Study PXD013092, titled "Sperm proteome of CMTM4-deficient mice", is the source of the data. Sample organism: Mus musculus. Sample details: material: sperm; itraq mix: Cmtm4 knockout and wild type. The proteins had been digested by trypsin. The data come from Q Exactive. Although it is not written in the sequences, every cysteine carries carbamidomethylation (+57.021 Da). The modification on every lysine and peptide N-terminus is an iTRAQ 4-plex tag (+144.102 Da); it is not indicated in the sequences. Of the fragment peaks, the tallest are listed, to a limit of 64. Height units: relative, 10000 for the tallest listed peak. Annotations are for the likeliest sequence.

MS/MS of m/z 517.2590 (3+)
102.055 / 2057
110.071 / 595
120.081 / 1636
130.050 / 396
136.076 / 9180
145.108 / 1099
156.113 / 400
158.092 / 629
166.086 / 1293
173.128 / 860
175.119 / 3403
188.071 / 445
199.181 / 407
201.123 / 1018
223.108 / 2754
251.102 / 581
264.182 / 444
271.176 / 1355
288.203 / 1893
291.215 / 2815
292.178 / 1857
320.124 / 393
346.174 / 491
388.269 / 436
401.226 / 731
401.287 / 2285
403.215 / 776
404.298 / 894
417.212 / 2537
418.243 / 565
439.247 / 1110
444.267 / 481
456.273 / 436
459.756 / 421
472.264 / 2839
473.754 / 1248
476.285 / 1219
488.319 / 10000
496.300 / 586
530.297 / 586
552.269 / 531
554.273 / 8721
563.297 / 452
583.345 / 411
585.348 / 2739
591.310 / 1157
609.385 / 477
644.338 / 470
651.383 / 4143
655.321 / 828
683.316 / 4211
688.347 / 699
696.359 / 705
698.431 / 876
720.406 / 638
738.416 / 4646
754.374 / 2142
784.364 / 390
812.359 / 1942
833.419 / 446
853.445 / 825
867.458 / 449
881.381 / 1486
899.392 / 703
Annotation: 102.06 imm(E), 120.08 imm(F), 136.08 imm(Y), 145.11 intact tag, 158.09 y1-NH3, 173.13 internal SL-CO, 175.12 y1, 201.12 internal SL, 223.11 internal SY-CO, 251.10 internal SY, 264.18 a1, 271.18 y2-NH3, 288.20 y2, 292.18 b1, 401.29 y3, 439.25 b2, 488.32 y4, 554.27 b3, 651.38 y5, 655.32 a4, 683.32 b4, 720.41 y6-H2O, 738.42 y6, 784.36 a5, 812.36 b5, 867.46 y7, 881.38 b6-H2O, 899.39 b6
Best candidate: FFDEESYSLLR
P(correct): 99%
Runners-up: -
Modified residues: only the fixed ones; Formula: C69[13C]3H104N15[15N]O22; Precursor mass error: -2.0 ppm; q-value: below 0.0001; Taxon: Mus musculus